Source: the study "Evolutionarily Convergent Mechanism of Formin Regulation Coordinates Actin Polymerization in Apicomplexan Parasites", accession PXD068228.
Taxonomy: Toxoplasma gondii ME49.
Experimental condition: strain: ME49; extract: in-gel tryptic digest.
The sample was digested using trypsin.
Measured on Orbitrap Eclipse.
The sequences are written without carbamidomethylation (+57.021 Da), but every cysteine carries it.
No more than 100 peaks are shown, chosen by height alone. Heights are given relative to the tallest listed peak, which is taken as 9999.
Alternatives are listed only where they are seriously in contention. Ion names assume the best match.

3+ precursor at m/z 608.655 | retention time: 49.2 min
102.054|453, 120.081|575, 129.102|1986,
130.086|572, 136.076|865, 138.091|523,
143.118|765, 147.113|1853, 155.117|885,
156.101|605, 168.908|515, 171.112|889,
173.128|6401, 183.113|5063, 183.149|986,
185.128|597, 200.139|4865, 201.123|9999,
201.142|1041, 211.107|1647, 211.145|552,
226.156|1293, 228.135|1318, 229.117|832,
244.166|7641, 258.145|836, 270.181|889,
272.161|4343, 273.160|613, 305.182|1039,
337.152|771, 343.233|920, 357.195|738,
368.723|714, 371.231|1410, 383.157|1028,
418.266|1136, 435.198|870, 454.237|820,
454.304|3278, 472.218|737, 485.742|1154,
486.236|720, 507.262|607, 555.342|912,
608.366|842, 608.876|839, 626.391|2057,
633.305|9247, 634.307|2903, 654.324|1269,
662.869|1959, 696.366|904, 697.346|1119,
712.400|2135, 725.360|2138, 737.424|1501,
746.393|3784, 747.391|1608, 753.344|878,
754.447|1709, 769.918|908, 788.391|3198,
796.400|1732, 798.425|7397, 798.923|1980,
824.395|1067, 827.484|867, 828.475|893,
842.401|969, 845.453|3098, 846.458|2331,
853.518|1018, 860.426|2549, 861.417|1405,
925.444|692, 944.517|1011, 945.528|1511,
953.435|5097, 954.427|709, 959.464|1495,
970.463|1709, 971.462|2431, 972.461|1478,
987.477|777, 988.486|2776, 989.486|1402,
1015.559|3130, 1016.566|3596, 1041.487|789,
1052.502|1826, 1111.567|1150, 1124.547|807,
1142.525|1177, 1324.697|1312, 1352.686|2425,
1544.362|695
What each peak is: 147.11 y1 +K, 244.17 y2 +P, 454.30 y4 +PL, 555.34 y5 +T, 626.39 y6 +A, 754.45 y7 +Q, 853.52 y8 +V, 662.87 y12²⁺, 712.40 y13²⁺ +V, 769.92 y14²⁺ +D, 798.43 y15²⁺ +G, 229.12 b2 +EV, 842.40 b8, 971.46 b9 +E, 129.10 y1-H2O, 130.09 y1-NH3, 226.16 y2-H2O, 305.18 y6-NH3²⁺, 737.42 y7-NH3, 368.72 y7-H2O²⁺, 211.11 b2-H2O, 383.16 b4-H2O, 753.34 b7-H2O, 824.40 b8-H2O, 953.44 b9-H2O, 1052.50 b10-H2O, 725.36 b14-H2O²⁺, 102.05 a1, 201.12 a2, 258.15 a3, 472.22 internal-DRAE, 798.92 y15²⁺ M+1, 972.46 b9 M+1
Peptide candidates:
1) EVGDVDRAEVQATPLPK (0.99)
Modifications: none | Molecular formula: C78H130N22O28 | Explained intensity: 40% | Backbone bonds with an ion: 12 of 16 | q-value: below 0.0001 | Source protein: Zinc finger PHD-type domain-containing protein (TGME49_271740, S8F4U4) | Protein positions: 730-746 | Species: Toxoplasma gondii | Precursor neutral mass: 1822.943 Da | Stretches of unproven order: E1-V2, D6-A8, P14-L15
Further peaks fit a co-eluting peptide: TVAVVLPTCQK/2 at m/z 608.34, with 272.16 b3, 371.23 b4, 633.31 y5, 746.39 y6, 845.45 y7, 1015.56 y9